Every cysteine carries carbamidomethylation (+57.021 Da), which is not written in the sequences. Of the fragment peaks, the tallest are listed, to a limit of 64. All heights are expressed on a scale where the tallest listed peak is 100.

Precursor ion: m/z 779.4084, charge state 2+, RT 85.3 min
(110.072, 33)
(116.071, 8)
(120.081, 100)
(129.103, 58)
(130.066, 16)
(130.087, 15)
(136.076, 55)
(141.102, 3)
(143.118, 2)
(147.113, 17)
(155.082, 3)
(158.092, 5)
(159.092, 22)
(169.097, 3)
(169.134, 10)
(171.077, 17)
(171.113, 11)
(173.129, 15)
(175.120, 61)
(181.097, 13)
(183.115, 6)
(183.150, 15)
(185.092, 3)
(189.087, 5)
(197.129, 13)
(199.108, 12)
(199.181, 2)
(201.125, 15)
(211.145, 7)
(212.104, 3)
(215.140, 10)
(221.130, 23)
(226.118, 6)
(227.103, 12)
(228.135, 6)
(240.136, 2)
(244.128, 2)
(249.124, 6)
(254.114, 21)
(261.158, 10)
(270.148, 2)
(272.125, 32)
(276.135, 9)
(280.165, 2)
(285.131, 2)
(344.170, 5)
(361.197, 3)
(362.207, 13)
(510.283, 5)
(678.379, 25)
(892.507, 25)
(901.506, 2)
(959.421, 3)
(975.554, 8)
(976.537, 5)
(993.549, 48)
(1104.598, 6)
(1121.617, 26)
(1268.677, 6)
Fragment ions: 175.120: y1 | 361.197: y2 | 678.379: y5 | 892.507: y7 | 993.549: y8 | 1121.617: y9 | 1268.677: y10 | 189.087: b2 | 158.092: y1-17 | 344.170: y2-17 | 975.554: y8-18 | 976.537: y8-17 | 1104.598: y9-17 | 171.077: b2-18 | 272.125: b3-18 | 197.129: TL-18 internal | 215.140: TL internal | 221.130: TF-28 internal | 249.124: TF internal | 261.158: FL internal | 276.135: FQ internal | 120.081: imm(F) | 159.092: imm(W)
Leading candidate: STTFQTLTGFLWR
Chance of being right: 99%
Molecular formula: C73H108N18O20
Monoisotopic mass: 1556.7987 Da
Mass error: +2.3 ppm
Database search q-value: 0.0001
Order not shown by the fragments: S1-T2, L7-T8, G9-L11

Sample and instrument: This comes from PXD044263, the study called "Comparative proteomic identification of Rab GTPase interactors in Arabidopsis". Species of origin: Arabidopsis thaliana. Experimental condition: strain: Col-0; material: roots; treatment: naphthyl acetic acid; dose: 5 µM; time: 3 days after treatment (17 days growth); medium: 0.3x Murashige and Skoog, 1% sucrose, liquid; extract: anti-GFP co-immunoprecipitation of crosslinked microsomes. Enzyme: trypsin. Spectra from Q Exactive.